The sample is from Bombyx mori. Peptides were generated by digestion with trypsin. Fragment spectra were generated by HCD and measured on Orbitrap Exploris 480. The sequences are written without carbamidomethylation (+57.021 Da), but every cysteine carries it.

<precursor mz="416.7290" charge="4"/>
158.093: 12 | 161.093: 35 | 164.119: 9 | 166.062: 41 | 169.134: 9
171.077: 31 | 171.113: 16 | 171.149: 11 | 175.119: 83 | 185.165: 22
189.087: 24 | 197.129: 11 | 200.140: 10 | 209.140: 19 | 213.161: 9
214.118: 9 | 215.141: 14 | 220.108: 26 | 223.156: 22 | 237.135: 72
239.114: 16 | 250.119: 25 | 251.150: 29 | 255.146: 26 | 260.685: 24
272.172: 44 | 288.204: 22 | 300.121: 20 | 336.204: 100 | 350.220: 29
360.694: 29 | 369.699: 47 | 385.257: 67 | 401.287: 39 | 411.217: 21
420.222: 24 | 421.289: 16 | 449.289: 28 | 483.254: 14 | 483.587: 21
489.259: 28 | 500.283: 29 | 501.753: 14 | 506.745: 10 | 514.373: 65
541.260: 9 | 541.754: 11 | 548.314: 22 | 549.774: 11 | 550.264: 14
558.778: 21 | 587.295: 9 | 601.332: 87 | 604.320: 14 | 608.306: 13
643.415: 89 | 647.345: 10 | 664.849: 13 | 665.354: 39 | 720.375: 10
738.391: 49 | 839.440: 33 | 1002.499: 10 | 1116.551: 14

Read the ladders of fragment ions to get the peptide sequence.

At charge 4+, a precursor m/z of 416.7290 gives a neutral mass of 1662.887 Da.

y ions: C-terminus first, starting mass water plus a proton (19.018):
y1 175.119: +156.101 = R
y2 272.172: +97.053 = P
y3 385.257: +113.085 = L/I
y4 500.283: +115.026 = D
y5 601.332: +101.049 = T
y6 738.391: +137.059 = H
y7 839.440: +101.049 = T
y8 1002.499: +163.059 = Y
y9 1116.551: +114.052 = N
Step from the final y ion to the whole peptide (MH+): 547.34 = a gap that this step does not resolve

b ions: N-terminus first, starting mass one proton (1.007):
b? 336.204: +335.197 = a gap that this step does not resolve
b? 449.289: +113.085 = L/I

Given the precursor mass, the b ion at 449.289 and the y ion at 1116.551 break bonds that are 99.06 apart: V

The steps fix <335.197>LVNYTHTDLPR, where a mass stands for residues that they leave open. Mass does not tell L from I, so L stands for either.

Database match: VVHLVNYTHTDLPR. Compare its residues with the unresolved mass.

VVH weighs 335.196, for the gap of 335.197.
The peptide's calculated mass is 1662.884 Da.

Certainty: 99%
Marked peaks:
336.204 b3
601.332 y5
175.119 y1
237.135 int(VH)
385.257 y3
738.391 y6
369.699 y6++
272.172 y2
839.440 y7
350.220 int(VHL)
500.283 y4
251.150 int(HL)
360.694 y6-H2O++
449.289 b4
489.259 y12+++
255.146 y2-NH3
420.222 y7++
185.165 int(LV-CO)
223.156 int(HL-CO)
558.778 y9++
411.217 y7-H2O++
209.140 int(VH-CO)
239.114 int(TH)
1116.551 y9
550.264 y9-NH3++
501.753 y8++
483.254 y4-NH3
664.849 y11++
608.306 y10++
158.093 y1-NH3
549.774 y9-H2O++
171.149 a2
1002.499 y8
720.375 y6-H2O
214.118 int(VN)
213.161 int(LV)